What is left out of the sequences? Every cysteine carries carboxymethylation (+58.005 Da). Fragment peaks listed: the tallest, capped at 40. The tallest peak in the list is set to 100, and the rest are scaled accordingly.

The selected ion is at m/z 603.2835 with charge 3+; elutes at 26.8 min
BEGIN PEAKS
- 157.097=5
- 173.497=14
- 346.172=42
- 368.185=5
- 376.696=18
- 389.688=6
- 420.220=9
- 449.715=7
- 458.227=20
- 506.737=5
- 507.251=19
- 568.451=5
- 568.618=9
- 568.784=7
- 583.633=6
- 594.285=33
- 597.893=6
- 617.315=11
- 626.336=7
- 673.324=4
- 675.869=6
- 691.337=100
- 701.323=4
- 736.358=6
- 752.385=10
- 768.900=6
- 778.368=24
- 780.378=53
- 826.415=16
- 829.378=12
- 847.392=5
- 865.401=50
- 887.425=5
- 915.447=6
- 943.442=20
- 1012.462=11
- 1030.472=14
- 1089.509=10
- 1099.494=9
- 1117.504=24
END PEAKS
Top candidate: AGFRANYYSSPSSGSTR (0.99)
Mods: none; Molecular formula: C77H114N24O27; Calculated mass: 1806.8285 Da; Precursor mass error: +0.1 ppm; Explained intensity: 74%; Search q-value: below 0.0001; Precursor neutral mass: 1806.829 Da; Residues the ladder does not order: A1-N6, G14-R17
Assigned peaks: 346.172: y7(2+), 389.688: y8(2+), 420.220: y4, 506.737: b9-H2O(2+), 507.251: y5, 594.285: y6, 617.315: b6, 673.324: y7-H2O, 691.337: y7, 752.385: a7, 778.368: y8, 780.378: b7, 847.392: y9-H2O, 865.401: y9, 915.447: a8, 943.442: b8, 1012.462: b9-H2O, 1030.472: b9, 1089.509: a10, 1099.494: b10-H2O, 1117.504: b10

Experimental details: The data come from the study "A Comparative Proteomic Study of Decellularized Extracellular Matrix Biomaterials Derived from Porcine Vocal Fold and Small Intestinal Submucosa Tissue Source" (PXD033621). The sample was obtained from Sus scrofa. Experimental condition: material: vocal fold; treatment: decellularized. The protein sample was treated with trypsin for digestion. Instrument used: Orbitrap Fusion.